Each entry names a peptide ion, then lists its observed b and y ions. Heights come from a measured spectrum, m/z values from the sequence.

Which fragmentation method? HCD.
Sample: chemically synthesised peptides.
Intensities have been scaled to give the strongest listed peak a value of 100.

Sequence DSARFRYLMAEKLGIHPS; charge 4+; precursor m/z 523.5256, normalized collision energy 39
106.050	17	y1
203.066	6	b2
203.103	100	y2
245.130	2	b6(3+)
251.154	11	y7(3+)
340.162	11	y3
367.191	9	b6(2+)
376.227	3	y7(2+)
430.204	2	b4
448.722	3	b7(2+)
490.250	3	b12(3+)
505.264	13	b8(2+)
510.267	23	y5
527.945	7	b13(3+)
546.952	2	b14(3+)
570.785	19	b9(2+)
606.303	19	b10(2+)
623.351	12	y6
630.333	13	b16(3+)
670.824	34	b11(2+)
734.872	33	b12(2+)
791.414	3	b13(2+)
819.925	9	b14(2+)
876.467	6	b15(2+)
993.523	5	b17(2+)

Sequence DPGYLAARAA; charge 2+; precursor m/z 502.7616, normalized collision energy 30
213.087	30	b2
270.108	54	b3
317.193	4	y3
388.230	18	y4
422.719	3	b8(2+)
433.172	19	b4
445.248	26	y9(2+)
459.267	71	y5
546.256	11	b5
572.352	100	y6
617.293	3	b6
735.415	27	y7
792.436	50	y8
889.489	1	y9

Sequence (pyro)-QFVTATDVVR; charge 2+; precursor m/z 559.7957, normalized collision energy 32
175.119	29	y1
259.108	5	b2
274.187	7	y2
358.176	8	b3
373.256	17	y3
459.224	26	b4
488.283	21	y4
504.280	6	y9(2+)
589.330	91	y5
660.367	68	y6
761.415	100	y7

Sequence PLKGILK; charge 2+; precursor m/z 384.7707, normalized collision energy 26
147.113	41	y1
211.144	30	b2
260.197	14	y2
279.702	2	y5(2+)
311.718	2	b6(2+)
336.244	5	y6(2+)
339.239	11	b3
373.281	2	y3
396.261	8	b4
430.302	36	y4
509.345	17	b5
558.397	100	y5
622.429	29	b6
671.481	76	y6

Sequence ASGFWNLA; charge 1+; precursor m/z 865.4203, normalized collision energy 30
159.076	24	b2
203.139	10	y2
216.098	16	b3
363.166	73	b4
503.261	29	y4
549.246	100	b5
663.289	62	b6
776.373	88	b7

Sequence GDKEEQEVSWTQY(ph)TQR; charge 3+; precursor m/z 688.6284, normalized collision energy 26
175.119	10	y1
301.151	1	b3
303.178	8	y2
388.160	11	y5(2+)
404.225	20	y3
408.672	13	b7(2+)
438.684	51	y6(2+)
458.206	7	b8(2+)
501.722	13	b9(2+)
531.724	22	y7(2+)
559.236	8	b5
575.240	15	y8(2+)
594.762	2	b10(2+)
624.774	2	y9(2+)
645.286	8	b11(2+)
647.255	57	y4
687.294	13	b6
775.313	53	y5
816.337	39	b7
876.361	100	y6
915.405	41	b8
1002.437	36	b9
1062.440	26	y7
1149.472	37	y8
1188.517	15	b10
1289.564	2	b11

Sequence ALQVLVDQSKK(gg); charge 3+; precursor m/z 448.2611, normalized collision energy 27
185.128	40	b2
261.156	14	y1
302.674	3	y4(2+)
313.187	38	b3
360.188	7	y5(2+)
389.251	9	y2
409.722	14	y6(2+)
412.255	15	b4
466.264	12	y7(2+)
476.283	30	y3
515.798	7	y8(2+)
525.340	8	b5
579.828	5	y9(2+)
604.341	19	y4
719.368	100	y5
818.437	65	y6
931.521	33	y7

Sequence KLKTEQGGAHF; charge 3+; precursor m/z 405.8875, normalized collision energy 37
166.086	53	y1
242.186	33	b2
300.689	7	b5(2+)
303.145	100	y2
374.182	9	y3
431.204	16	y4
487.738	7	y9(2+)
488.225	56	y5
616.284	9	y6
745.326	7	y7
785.452	9	b7
846.374	38	y8

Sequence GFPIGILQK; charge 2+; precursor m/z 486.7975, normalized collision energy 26
147.113	1	y1
205.097	5	b2
302.150	2	b3
384.753	100	y7(2+)
388.255	2	y3
558.361	20	y5
671.445	8	y6
768.498	26	y7

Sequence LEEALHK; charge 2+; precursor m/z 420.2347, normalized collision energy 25
147.113	12	y1
243.134	48	b2
284.172	14	y2
363.693	5	y6(2+)
372.177	4	b3
397.256	6	y3
443.214	2	b4
468.293	16	y4
556.298	1	b5
597.336	100	y5
693.357	5	b6
726.378	58	y6

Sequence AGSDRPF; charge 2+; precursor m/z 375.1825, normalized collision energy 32
129.066	26	b2
166.086	1	y1
216.098	1	b3
263.139	35	y2
311.153	3	y5(2+)
419.240	32	y3
487.226	3	b5
534.267	32	y4
621.299	63	y5
678.321	100	y6

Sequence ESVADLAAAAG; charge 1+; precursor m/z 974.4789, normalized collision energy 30
316.150	25	b3
387.187	37	b4
502.214	69	b5
615.298	62	b6
686.336	100	b7
757.373	94	b8
828.410	42	b9